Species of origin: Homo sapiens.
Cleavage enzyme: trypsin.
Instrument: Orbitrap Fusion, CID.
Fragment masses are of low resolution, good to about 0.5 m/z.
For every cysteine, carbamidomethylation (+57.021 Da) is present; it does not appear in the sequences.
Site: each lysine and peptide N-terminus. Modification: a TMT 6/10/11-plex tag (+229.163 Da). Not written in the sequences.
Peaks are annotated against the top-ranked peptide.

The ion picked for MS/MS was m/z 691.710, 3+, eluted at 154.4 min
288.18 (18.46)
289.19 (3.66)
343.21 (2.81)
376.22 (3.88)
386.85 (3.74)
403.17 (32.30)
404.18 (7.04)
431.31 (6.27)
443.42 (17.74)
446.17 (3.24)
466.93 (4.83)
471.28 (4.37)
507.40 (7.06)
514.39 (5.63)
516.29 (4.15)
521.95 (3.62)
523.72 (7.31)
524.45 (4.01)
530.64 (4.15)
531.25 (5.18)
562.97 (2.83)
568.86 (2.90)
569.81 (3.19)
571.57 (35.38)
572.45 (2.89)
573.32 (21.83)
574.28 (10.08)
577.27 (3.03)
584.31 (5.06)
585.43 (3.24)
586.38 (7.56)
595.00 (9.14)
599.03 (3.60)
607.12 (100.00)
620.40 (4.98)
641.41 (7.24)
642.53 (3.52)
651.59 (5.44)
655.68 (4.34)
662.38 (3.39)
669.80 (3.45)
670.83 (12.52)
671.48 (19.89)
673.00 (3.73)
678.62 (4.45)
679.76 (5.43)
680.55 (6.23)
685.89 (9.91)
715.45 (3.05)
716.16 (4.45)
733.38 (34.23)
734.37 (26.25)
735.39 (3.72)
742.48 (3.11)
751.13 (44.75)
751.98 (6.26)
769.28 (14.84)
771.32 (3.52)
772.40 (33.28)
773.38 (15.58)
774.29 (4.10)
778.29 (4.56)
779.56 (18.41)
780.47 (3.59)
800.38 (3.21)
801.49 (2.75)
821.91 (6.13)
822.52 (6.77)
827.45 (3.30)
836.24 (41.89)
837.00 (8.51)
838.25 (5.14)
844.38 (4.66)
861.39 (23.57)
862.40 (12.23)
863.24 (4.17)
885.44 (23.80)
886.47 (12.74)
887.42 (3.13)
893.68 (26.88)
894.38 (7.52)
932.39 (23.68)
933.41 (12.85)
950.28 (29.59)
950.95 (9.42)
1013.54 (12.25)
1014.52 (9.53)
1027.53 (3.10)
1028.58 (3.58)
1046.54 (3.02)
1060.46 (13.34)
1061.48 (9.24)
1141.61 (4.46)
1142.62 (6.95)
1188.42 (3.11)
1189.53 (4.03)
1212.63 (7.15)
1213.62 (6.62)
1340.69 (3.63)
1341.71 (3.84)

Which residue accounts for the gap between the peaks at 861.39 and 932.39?
A residue mass of 71.04, that of alanine (A), matches the observed gap of 71.00.

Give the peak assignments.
{"288.18": "y2", "403.17": "y3", "516.29": "y4", "573.32": "y5", "733.38": "y6", "861.39": "y7", "932.39": "y8", "1060.46": "y9", "595.00": "y10^2", "343.21": "b1", "471.28": "b2", "584.31": "b3", "641.41": "b4", "772.40": "b5", "885.44": "b6", "1013.54": "b7", "1141.61": "b8", "571.57": "b8^2", "1212.63": "b9", "607.12": "b9^2", "1340.69": "b10", "670.83": "b10^2", "751.13": "b11^2", "779.56": "b12^2", "836.24": "b13^2", "893.68": "b14^2", "950.28": "b15^2", "844.38": "y7-17", "685.89": "parent-18^3", "404.18": "y3 iso1", "574.28": "y5 iso1", "642.53": "b4 iso1", "773.38": "b5 iso1", "862.40": "y7 iso1", "886.47": "b6 iso1", "933.41": "y8 iso1", "1014.52": "b7 iso1", "1061.48": "y9 iso1", "1213.62": "b9 iso1"}

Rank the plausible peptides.
LQLGMLQQAQCGLDLR
Reliability: firm

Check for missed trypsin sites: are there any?
Zero.

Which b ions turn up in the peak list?
b1, b2, b3, b4, b5, b6, b7, b8, b9, b10, b11, b12, b13, b14 and b15.